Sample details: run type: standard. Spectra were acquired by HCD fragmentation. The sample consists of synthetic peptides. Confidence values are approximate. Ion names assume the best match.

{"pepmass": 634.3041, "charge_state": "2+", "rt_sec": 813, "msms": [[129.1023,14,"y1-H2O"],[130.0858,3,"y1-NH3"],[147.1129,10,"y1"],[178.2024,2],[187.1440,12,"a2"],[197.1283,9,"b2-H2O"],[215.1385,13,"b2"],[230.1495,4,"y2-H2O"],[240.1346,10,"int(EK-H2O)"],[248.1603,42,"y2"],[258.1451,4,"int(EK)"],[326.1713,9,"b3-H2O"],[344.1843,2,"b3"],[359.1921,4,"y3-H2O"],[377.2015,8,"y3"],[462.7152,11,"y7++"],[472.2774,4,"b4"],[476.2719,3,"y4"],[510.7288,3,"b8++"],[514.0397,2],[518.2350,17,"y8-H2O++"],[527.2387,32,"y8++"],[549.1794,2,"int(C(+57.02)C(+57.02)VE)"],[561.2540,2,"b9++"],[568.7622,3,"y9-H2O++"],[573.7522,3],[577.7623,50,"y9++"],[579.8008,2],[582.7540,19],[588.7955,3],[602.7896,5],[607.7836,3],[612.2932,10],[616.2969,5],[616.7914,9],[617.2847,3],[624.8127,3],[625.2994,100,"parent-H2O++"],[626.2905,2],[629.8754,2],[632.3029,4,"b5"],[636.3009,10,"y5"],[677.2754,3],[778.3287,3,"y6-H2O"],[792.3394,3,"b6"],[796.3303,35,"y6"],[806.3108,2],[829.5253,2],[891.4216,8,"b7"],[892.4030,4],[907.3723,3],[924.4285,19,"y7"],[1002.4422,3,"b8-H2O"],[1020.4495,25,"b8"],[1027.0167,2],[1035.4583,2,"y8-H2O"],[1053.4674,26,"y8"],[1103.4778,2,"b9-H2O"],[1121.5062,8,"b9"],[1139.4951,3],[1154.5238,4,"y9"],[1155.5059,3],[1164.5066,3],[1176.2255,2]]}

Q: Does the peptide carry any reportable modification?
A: Modified: yes (carbamidomethylation on C5 and carbamidomethylation on C6).

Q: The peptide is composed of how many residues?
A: The peptide is 10 residues long.

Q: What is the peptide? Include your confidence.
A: LTEKC(+57.02)C(+57.02)VETK
Confidence: almost certain, 99%

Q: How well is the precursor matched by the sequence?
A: Expected m/z 634.3047; deviation -0.9 ppm.